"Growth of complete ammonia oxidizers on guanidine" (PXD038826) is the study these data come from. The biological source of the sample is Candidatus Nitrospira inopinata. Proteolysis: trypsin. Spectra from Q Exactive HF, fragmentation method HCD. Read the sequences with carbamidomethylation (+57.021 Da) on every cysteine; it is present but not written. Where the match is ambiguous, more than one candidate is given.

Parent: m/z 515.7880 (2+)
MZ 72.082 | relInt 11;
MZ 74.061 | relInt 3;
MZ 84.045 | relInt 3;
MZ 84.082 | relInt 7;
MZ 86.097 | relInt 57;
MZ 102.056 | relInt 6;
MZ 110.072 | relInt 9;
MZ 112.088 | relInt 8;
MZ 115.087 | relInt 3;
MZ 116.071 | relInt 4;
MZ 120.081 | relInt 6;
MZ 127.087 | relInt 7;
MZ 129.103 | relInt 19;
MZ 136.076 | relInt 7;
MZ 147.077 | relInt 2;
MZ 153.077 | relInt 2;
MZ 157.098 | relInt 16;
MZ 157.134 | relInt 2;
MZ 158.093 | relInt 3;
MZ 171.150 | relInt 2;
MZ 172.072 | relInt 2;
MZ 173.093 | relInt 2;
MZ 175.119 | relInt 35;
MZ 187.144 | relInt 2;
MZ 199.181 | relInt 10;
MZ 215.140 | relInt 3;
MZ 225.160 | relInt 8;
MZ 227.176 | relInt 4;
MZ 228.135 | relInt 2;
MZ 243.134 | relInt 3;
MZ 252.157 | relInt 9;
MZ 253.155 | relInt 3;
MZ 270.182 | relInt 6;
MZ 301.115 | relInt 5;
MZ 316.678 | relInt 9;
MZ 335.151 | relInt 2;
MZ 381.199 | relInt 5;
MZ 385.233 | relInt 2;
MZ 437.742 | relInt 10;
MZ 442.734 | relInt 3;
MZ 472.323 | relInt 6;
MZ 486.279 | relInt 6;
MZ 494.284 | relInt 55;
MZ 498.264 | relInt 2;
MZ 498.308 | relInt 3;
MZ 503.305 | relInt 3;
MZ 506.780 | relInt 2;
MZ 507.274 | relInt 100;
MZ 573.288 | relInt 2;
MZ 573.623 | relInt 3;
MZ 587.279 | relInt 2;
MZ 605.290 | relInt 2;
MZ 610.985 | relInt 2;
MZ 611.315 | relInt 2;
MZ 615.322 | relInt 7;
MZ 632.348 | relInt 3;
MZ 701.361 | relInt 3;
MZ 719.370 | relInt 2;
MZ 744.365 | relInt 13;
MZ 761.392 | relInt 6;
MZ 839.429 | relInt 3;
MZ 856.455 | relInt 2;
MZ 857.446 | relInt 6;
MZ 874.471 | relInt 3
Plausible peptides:
1) [Carbamyl]-LIEETARR, probability 0.85
2) something unlisted, probability 0.15
Modifications: carbamylation on the N-terminus
Precursor mass error: +4.6 ppm
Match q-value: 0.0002
Protein match: Histidine--tRNA ligase (hisS, A0A0S4KNE8)
Position in protein: 23-30
Assigned peaks:
mz,ion
74.061,imm T
84.045,imm E-H2O
86.097,imm L/I
102.056,imm E
112.088,imm R-NH3
129.103,a(1)
157.098,b(1)
158.093,y(1)-NH3
173.093,internal-TA
175.119,y(1)
215.140,internal-IE-CO
243.134,internal-IE
252.157,y(4)++
270.182,b(2)
316.678,y(5)++
381.199,y(6)++
385.233,y(3)-NH3
437.742,y(7)++
486.279,y(4)-NH3
503.305,y(4)
506.780,prec-H2O++
507.274,prec-NH3++
615.322,y(5)-NH3
632.348,y(5)
744.365,y(6)-NH3
761.392,y(6)
839.429,b(7)-NH3
856.455,b(7)
857.446,y(7)-NH3
874.471,y(7)